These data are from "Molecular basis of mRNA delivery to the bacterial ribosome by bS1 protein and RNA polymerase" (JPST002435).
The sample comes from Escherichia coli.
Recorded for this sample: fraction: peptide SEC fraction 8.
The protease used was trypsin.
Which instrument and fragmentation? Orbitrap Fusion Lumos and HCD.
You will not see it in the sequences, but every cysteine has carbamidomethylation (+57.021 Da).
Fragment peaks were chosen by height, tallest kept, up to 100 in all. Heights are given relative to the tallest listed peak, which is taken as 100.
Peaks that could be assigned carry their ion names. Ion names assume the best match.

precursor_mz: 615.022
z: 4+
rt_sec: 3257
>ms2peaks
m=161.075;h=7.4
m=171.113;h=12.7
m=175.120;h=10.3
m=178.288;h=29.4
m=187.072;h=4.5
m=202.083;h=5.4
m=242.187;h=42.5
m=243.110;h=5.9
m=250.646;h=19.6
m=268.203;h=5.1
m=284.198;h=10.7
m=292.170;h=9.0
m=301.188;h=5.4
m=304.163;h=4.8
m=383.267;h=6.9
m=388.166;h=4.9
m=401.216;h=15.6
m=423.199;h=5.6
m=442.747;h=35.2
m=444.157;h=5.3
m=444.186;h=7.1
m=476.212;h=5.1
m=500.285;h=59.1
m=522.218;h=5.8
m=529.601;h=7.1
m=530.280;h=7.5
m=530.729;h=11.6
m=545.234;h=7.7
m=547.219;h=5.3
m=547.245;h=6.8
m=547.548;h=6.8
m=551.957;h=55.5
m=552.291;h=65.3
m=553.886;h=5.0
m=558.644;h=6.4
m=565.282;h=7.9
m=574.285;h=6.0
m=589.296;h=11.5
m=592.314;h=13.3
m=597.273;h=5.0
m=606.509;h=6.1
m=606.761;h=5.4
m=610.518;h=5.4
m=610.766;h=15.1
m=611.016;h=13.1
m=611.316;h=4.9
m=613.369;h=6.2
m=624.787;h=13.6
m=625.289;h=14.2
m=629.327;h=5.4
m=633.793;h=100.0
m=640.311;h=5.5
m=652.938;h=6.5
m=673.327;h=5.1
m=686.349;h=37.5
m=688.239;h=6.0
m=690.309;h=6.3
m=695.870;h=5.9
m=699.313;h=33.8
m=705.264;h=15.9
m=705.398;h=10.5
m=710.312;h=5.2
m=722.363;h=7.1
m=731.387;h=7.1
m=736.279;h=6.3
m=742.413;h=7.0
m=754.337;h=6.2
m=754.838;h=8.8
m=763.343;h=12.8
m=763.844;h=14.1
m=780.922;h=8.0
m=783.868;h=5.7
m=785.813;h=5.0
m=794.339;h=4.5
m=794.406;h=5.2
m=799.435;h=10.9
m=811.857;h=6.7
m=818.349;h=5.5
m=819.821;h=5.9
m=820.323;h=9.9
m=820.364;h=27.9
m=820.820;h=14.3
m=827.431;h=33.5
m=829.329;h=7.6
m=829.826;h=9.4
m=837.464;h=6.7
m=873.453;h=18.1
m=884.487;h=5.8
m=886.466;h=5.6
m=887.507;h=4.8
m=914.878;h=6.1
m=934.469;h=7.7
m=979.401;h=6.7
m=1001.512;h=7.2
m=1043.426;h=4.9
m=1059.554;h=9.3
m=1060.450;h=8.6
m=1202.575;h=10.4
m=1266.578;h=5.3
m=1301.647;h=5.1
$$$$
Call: unknown